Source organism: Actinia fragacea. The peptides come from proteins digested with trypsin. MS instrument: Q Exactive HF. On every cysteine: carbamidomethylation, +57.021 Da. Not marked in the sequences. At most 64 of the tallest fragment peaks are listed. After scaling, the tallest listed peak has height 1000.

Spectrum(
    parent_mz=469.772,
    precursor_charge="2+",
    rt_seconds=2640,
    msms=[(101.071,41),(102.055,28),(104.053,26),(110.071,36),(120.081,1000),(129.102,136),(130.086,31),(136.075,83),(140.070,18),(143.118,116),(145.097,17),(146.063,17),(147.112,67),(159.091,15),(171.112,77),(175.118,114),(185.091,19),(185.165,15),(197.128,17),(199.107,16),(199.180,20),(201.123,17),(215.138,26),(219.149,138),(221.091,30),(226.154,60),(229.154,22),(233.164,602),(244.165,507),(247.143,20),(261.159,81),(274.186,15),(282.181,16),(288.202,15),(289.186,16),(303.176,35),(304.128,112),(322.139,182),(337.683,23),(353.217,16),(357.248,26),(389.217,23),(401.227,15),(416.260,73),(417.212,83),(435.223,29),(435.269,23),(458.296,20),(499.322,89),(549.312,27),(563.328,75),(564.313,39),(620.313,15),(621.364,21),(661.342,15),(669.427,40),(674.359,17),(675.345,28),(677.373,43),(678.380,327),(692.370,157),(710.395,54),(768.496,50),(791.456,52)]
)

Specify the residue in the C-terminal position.
Residue: lysine (K).

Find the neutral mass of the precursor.
Result 937.529 Da; calc: (m/z − 1.00728) × 2.

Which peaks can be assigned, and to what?
imm(F) (120.08) | y1-H2O (129.10) | y1-NH3 (130.09) | imm(Y) (136.08) | int. IG-CO (143.12) | y1 (147.11) | int. IG (171.11) | int. TI-H2O (197.13) | int. TI (215.14) | int. GY (221.09) | y2-H2O (226.15) | a2 (233.16) | y2 (244.17) | b2 (261.16) | int. GYT-H2O (304.13) | int. GYT (322.14) | y3 (357.25) | int. IGYT (435.22) | y4 (458.30) | y5 (621.36) | y6 (678.38) | y7 (791.46)

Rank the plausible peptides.
FIGYTIPK (prob. 99%)

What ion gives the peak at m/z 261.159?
The ion observed at m/z 261.159 is b2. It represents the first 2 residues (FI), charge 1+.